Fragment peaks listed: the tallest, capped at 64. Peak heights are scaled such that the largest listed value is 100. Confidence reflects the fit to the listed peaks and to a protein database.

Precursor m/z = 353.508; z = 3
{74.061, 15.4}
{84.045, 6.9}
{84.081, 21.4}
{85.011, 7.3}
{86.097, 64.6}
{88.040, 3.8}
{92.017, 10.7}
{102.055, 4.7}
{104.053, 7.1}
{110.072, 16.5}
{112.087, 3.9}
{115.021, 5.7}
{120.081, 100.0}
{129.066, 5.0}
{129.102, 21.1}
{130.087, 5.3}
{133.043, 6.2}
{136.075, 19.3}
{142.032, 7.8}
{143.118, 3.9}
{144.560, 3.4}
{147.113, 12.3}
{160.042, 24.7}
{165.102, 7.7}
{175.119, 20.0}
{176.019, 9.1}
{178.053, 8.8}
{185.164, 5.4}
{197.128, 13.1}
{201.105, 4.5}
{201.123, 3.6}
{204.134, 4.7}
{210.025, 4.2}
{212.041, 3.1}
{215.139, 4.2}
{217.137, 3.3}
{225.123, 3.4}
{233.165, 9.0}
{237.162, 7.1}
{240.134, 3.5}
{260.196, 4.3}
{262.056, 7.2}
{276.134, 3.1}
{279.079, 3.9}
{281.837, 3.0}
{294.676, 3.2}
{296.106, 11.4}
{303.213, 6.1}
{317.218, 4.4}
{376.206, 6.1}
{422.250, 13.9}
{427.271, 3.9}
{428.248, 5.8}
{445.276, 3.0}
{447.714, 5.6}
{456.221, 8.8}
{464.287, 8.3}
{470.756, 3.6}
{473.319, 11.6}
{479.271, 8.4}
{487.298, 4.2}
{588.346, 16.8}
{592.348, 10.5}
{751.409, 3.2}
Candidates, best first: {"FC[Carbamidomethyl]YDGLKR": "very strong"}
Share of listed intensity explained: 47%; Bonds covered: 6 of 7; Order not fixed by the main ion series: G5-L6
Matched peaks: y1 +R 175.119, y2 +K 303.213, y4 +GL 473.319, y4^2 237.162, y5 +D 588.346, y5^2 294.676, y6 +Y 751.409, y6^2 376.206, y7^2 +C[Carbamidomethyl] 456.221, y7-NH3^2 447.714, Imm-K-NH3 84.081, Imm-L/I 86.097, Imm-D 88.040, Imm-R-NH3 112.087, Imm-F 120.081, Imm-C(cam) 133.043, Imm-Y 136.075

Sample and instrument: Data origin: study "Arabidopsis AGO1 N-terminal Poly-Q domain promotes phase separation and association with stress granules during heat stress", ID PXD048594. The sample was sourced from Arabidopsis thaliana. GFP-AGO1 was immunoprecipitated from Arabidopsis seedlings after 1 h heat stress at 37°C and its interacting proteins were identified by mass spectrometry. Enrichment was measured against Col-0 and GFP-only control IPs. Recorded for this sample: material: seedlings, GFP immunoprecipitate. Proteins were proteolysed with trypsin. The instrument used was Q Exactive Plus.